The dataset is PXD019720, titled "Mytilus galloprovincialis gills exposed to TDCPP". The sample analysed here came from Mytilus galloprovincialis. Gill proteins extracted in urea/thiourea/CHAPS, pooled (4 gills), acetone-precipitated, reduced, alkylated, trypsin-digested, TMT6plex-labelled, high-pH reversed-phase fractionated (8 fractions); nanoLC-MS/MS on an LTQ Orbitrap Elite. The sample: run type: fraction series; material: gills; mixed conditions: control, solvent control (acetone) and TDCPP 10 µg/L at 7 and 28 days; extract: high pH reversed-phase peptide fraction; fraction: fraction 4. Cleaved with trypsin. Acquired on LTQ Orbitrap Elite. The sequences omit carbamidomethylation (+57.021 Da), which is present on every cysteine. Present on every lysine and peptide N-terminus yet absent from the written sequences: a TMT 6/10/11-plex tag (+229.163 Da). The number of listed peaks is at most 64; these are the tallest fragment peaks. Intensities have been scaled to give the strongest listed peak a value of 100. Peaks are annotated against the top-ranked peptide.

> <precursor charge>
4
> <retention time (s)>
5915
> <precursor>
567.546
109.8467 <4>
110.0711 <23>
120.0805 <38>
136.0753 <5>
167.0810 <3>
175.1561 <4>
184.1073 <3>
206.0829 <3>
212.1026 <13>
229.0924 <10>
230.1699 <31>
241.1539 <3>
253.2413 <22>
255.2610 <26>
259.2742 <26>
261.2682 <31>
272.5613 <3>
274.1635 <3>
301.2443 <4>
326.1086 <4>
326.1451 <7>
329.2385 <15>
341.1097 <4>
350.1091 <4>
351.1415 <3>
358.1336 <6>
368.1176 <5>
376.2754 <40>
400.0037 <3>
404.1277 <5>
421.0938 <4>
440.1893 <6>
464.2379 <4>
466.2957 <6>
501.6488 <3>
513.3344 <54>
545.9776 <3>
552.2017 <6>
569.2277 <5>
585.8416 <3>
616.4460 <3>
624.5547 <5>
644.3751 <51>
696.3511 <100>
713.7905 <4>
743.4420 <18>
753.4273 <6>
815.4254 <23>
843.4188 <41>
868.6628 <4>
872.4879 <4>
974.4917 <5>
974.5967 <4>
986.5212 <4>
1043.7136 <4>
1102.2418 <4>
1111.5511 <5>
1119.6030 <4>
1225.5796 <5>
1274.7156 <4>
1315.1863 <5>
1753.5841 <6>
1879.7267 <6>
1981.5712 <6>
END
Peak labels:
immonium H	110.0711
immonium F	120.0805
int PN-CO	184.1073
int PN	212.1026
int NN	229.0924
intact tag	230.1699
a1	301.2443
int PNN	326.1451
b1	329.2385
int NNE	358.1336
int HDD	368.1176
y1	376.2754
int PNNN	440.1893
b2	466.2957
y2	513.3344
int PNNNE	569.2277
y3	644.3751
b4	696.3511
y4	743.4420
a5	815.4254
b5	843.4188
y5	872.4879
y6	986.5212
Possible peptides: {"VHDDFIPNNNEVMHK": "99%"}
Chemical formula: C94[13C]8H157N25[15N]2O29S | Theoretical neutral mass: 2266.1570 Da | Intensity explained: 66% | Bond coverage: 10 of 14 | Protein: Uncharacterized protein (MGAL_10B008064, A0A8B6E8Z8) | Taxon: Mytilus galloprovincialis | Precursor neutral mass: 2266.155 Da | Order not fixed by the main ion series: I6-N9